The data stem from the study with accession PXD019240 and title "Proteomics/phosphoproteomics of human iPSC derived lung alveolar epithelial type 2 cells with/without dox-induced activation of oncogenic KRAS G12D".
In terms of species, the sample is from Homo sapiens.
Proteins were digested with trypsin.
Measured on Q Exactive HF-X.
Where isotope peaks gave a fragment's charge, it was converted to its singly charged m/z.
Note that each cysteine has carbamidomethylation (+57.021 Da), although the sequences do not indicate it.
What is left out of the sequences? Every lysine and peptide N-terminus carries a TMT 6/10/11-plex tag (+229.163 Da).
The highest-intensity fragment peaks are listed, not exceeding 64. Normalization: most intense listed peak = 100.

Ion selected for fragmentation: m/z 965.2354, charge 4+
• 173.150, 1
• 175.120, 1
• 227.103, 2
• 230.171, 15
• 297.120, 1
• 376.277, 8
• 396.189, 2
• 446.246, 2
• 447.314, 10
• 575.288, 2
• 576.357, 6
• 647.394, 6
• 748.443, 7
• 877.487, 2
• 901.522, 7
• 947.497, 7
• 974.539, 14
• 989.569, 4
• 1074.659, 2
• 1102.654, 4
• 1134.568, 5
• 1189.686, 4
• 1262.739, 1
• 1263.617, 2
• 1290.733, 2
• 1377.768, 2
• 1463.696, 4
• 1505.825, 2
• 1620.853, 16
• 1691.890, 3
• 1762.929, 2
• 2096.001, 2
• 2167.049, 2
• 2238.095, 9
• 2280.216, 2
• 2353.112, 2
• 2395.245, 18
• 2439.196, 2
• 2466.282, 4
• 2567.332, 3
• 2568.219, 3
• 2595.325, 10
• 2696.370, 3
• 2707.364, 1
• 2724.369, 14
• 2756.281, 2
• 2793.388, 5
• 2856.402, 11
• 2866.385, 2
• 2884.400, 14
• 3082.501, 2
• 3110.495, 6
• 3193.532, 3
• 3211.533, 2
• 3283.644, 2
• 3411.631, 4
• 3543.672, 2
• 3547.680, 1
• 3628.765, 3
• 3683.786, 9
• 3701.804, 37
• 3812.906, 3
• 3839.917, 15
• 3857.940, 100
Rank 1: SEEGKLSTSQDAACKDAEECPETAEAK, probability 99%
Calculated monoisotopic mass: 3856.9118 Da | Precursor mass error: +0.2 ppm | Explained intensity: 78% | From protein: Serine/threonine-protein phosphatase 6 regulatory subunit 3 (PPP6R3, Q5H9R7) | Residues: 817-843 | Organism: Homo sapiens | Observed mass: 3856.912 Da | Order taken from the database: S1-E2, G4-K5, C14-K15
Peak identities: int(PE) at 227.103, tag ion at 230.171, y1 at 376.277, b2 at 446.246, y2 at 447.314, b3 at 575.288, y3 at 576.357, y4 at 647.394, y5 at 748.443, y6 at 877.487, y7 at 974.539, b5 at 989.569, a6 at 1074.659, b6 at 1102.654, y8 at 1134.568, b7 at 1189.686, a8 at 1262.739, y9 at 1263.617, b8 at 1290.733, b9 at 1377.768, y11 at 1463.696, b10 at 1505.825, b11 at 1620.853, b12 at 1691.890, b13 at 1762.929, y14 at 2096.001, y15 at 2167.049, y16 at 2238.095, b15 at 2280.216, y17 at 2353.112, b16 at 2395.245, b17 at 2466.282, a18 at 2567.332, y19 at 2568.219, b18 at 2595.325, a19 at 2696.370, b19-NH3 at 2707.364, b19 at 2724.369, y21 at 2756.281, a20 at 2856.402, b20-H2O at 2866.385, b20 at 2884.400, a22 at 3082.501, b22 at 3110.495, b23-H2O at 3193.532, b23 at 3211.533, y24 at 3283.644, b25 at 3411.631, p at 3857.940